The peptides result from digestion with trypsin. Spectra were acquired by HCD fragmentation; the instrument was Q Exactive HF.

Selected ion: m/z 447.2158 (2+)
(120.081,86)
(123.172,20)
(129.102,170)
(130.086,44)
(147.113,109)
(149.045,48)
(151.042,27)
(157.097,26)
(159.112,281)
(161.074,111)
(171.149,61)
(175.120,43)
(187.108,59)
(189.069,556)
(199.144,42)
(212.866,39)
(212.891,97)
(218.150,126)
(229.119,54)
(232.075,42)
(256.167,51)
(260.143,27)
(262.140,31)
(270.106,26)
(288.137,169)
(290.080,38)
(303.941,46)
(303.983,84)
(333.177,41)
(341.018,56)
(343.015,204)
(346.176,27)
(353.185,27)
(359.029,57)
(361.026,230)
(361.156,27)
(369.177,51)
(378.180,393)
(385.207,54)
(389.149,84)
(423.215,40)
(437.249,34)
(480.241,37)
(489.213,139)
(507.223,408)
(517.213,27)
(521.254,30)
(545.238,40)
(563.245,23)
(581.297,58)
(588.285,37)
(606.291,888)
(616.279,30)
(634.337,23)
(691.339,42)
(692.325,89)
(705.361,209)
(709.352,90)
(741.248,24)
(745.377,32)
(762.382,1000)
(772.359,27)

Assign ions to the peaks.
762.38 [y7], 606.29 [y5], 189.07 [b2], 507.22 [y4], 378.18 [y3], 705.36 [y6], 129.10 [y1-H2O], 288.14 [b3], 489.21 [y4-H2O], 218.15 [y2], 161.07 [a2], 147.11 [y1], 389.15 [internal-VEC[+57.0215]], 171.15 [internal-VV-CO], 229.12 [internal-VE], 385.21 [internal-GVVE], 256.17 [internal-GVV], 130.09 [y1-NH3], 199.14 [internal-VV], 232.08 [internal-C[+57.0215]A], 290.08 [internal-EC[+57.0215]], 588.29 [y5-H2O], 353.19 [y6++], 361.16 [y3-NH3], 260.14 [a3], 157.10 [internal-GV]

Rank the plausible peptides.
MGVVEC[+57.0215]AK
Conf.: 0.99

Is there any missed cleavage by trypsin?
Zero missed sites.

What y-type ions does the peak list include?
y1, y2, y3, y4, y5, y6 and y7.

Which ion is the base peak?
Peak at m/z 762.382, assigned y7: the last 7 residues (GVVECAK), charge 1+.

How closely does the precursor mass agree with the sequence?
By calculation the m/z is 447.2146, which means an error of +2.7 ppm.